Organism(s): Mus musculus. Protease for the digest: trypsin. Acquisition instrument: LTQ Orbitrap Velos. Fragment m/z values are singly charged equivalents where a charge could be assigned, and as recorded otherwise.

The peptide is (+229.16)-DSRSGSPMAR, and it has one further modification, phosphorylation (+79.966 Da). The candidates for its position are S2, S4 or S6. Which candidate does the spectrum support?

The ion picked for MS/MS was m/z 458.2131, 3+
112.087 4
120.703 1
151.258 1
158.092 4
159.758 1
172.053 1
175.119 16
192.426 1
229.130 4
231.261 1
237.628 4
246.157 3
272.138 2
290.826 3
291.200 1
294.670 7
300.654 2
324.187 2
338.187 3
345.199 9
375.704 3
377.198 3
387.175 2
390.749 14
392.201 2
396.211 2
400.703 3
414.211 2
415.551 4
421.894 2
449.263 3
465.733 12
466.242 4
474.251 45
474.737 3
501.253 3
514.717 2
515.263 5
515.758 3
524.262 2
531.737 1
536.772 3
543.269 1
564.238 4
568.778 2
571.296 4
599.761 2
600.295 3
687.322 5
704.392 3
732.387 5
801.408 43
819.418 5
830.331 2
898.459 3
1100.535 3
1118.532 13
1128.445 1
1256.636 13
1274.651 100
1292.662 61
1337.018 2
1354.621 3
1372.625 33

Placement on S6 fits b4^2+ at 338.187 and b5 at 732.387; placement on S4 does not. What is seen for b3^2+ at 294.670, b4^2+ at 338.187 and b5 at 732.387 fits S6 and does not fit S2. The site is S6, that is, (+229.16)-DSRSGS(+79.97)PMAR.

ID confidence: secure, 99%
Annotation: {"112.087": "imm. R-17", "158.092": "y1-17", "175.119": "y1", "229.130": "y2-17", "237.628": "y4^2+", "246.157": "y2", "272.138": "y5-98^2+", "294.670": "b3^2+", "300.654": "y6-98^2+", "338.187": "b4^2+", "345.199": "b1", "377.198": "y3", "465.733": "y9-98^2+", "474.251": "y4", "543.269": "y5-98", "564.238": "b8^2+", "599.761": "b9^2+", "600.295": "y6-98", "687.322": "y7-98", "704.392": "a5", "732.387": "b5", "801.408": "b6-98", "898.459": "b7-98", "1100.535": "b9-98", "1372.625": "p"}